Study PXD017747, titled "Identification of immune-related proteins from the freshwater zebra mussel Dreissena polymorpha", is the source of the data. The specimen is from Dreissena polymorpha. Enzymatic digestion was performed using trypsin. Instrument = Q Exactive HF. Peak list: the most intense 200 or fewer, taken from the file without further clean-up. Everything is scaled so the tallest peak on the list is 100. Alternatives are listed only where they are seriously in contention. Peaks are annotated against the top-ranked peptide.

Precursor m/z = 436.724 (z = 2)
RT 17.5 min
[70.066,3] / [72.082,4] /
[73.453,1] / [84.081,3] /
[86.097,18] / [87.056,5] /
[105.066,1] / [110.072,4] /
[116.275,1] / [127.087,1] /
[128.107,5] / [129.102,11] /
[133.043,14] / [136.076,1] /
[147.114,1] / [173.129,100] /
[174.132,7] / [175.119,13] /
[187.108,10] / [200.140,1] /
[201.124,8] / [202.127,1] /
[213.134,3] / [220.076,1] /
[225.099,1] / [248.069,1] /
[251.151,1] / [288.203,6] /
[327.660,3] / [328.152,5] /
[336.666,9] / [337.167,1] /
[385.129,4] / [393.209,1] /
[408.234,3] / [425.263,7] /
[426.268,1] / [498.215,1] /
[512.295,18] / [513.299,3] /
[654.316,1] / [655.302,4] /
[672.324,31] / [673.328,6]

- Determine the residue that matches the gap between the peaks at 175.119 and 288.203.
  Difference 113.084, in line with leucine or isoleucine (L/I) (residue mass 113.084).

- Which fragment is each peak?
  175.119 y1 +R, 288.203 y2 +L, 425.263 y3 +H, 512.295 y4 +S, 672.324 y5 +C(+57.02), 336.666 y5(2+), 393.209 y6(2+) +I, 201.124 b2 +SI, 408.234 y3-17, 654.316 y5-18, 655.302 y5-17, 327.660 y5-18(2+), 328.152 y5-17(2+), 173.129 a2, 220.076 internal C(+57.02)S-28, 225.099 internal SH, 248.069 internal C(+57.02)S, 251.151 internal HL, 385.129 internal C(+57.02)SH, 498.215 internal IC(+57.02)SH, 86.097 immonium L/I, 110.072 immonium H, 133.043 immonium C(cam), 174.132 a2 M+1, 202.127 b2 M+1, 337.167 y5(2+) M+1, 426.268 y3 M+1, 513.299 y4 M+1, 673.328 y5 M+1

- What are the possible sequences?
  SIC(+57.02)SHLR - very strong